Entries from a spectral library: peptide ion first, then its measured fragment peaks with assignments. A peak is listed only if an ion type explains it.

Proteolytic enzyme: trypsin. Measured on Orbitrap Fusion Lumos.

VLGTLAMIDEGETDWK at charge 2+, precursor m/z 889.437
147.113 <23.8> <y1+>, 159.092 <43.5> <imm(W)>, 254.150 <25.2> <internal LGT-H2O>, 272.162 <24.3> <internal LGT>, 316.168 <11.7> <y2-NH3+>
333.193 <55.7> <y2+>, 343.232 <7.0> <a4+>, 353.219 <23.2> <b4-H2O+>, 358.163 <8.8> <internal IDE>, 371.233 <9.1> <b4+>
448.222 <17.0> <y3+>, 549.267 <35.4> <y4+>, 678.315 <13.6> <y5+>, 735.333 <38.5> <y6+>, 846.368 <19.5> <y7-H2O+>
864.375 <42.3> <y7+>, 962.369 <12.1> <y8-NH3+>, 979.401 <76.6> <y8+>, 1092.488 <56.6> <y9+>, 1205.519 <15.6> <y10-H2O+>
1223.525 <74.5> <y10+>, 1294.564 <100.0> <y11+>
Estimated confidence: confident, 99%